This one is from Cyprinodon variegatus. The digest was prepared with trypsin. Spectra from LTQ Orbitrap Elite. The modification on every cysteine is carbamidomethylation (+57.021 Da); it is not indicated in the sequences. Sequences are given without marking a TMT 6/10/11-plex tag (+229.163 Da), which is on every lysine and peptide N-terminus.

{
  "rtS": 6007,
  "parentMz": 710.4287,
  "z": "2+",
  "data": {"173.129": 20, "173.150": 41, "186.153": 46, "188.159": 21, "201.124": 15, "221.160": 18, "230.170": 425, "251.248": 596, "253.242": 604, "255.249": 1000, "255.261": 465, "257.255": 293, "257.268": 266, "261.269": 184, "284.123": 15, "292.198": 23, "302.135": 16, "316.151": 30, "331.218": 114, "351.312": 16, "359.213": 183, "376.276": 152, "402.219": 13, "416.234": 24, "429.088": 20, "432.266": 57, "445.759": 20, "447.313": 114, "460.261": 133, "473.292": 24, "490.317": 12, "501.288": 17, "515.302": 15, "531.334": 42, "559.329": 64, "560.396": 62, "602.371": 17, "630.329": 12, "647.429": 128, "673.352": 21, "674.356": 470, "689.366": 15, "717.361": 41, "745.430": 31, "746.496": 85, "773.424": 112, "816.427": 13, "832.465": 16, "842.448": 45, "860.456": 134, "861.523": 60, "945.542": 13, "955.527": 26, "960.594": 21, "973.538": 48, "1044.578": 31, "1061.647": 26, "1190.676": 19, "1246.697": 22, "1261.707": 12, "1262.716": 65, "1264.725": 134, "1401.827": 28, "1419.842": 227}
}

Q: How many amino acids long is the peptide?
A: 9 amino acid residues.

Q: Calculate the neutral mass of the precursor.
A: The expression (m/z − 1.00728) × 2 evaluates to 1418.843 Da.

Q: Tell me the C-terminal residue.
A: Lysine, symbol K.

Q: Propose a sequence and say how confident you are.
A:
#1 ETVDVSLAK (99%)

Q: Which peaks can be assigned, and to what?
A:
- cleaved tag, 230.170
- int DVS-H2O, 284.123
- int DVS, 302.135
- int TVD, 316.151
- a1, 331.218
- b1, 359.213
- y1, 376.276
- a2, 432.266
- y2, 447.313
- b2, 460.261
- b3, 559.329
- y3, 560.396
- y4, 647.429
- b4, 674.356
- a5, 745.430
- y5, 746.496
- b5, 773.424
- a6, 832.465
- b6-H2O, 842.448
- b6, 860.456
- y6, 861.523
- a7, 945.542
- b7-H2O, 955.527
- y7, 960.594
- b7, 973.538
- b8, 1044.578
- y8, 1061.647
- parent, 1419.842

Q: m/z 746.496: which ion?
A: m/z 746.496 is labelled y5, which refers to the last 5 residues (VSLAK), charge 1+.